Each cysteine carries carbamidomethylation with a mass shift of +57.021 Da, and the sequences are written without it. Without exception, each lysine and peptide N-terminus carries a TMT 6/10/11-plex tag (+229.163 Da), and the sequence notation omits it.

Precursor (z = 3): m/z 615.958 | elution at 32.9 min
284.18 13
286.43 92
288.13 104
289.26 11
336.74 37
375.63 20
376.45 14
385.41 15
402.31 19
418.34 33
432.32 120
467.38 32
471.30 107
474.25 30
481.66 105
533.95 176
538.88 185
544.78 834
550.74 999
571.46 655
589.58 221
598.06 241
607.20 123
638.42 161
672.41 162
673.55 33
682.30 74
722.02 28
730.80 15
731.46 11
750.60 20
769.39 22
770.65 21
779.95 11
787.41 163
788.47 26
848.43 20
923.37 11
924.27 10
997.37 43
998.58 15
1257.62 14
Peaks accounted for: 286.43 y(5)^2; 288.13 y(2); 336.74 y(6)^2; 402.31 b(2); 471.30 b(3)-H3PO4; 474.25 y(4); 481.66 b(7)-H3PO4^2; 533.95 y(10)-H3PO4^2; 538.88 b(8)-H3PO4^2; 571.46 y(5); 589.58 b(9)-H3PO4^2; 638.42 b(9)^2; 672.41 y(6); 673.55 y(6) 13C; 682.30 b(4); 769.39 y(7)-H2O; 787.41 y(7); 788.47 y(7) 13C; 848.43 b(6)-H3PO4
Putative IDs: {"ATS(ph)LPS(ph)LDTPGELR": "95%"}
Mods: phosphorylation on S3 and phosphorylation on S6
Formula: C70[13C]4H127N18[15N]O31P2
Theoretical neutral mass: 1844.8525 Da
Bond coverage: 7 of 13
Order taken from the database: A1-T2, S3-L4, P5-L7, G11-E12, L13-R14

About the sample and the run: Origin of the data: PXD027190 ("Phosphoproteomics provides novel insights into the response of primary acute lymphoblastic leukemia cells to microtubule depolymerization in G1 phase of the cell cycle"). The specimen is from Homo sapiens. Recorded for this sample: strain: ALL-5 primary acute lymphoblastic leukemia cells; material: cells (G1 phase, elutriated); health: acute lymphoblastic leukemia; medium: Iscove's Modified Dulbecco's Medium with supplements; extract: phosphopeptide enriched (TiO2 and Fe-NTA). Digested with trypsin. The instrument used was Orbitrap Fusion Lumos. Low-resolution MS/MS; allow 0.5 m/z on fragment masses.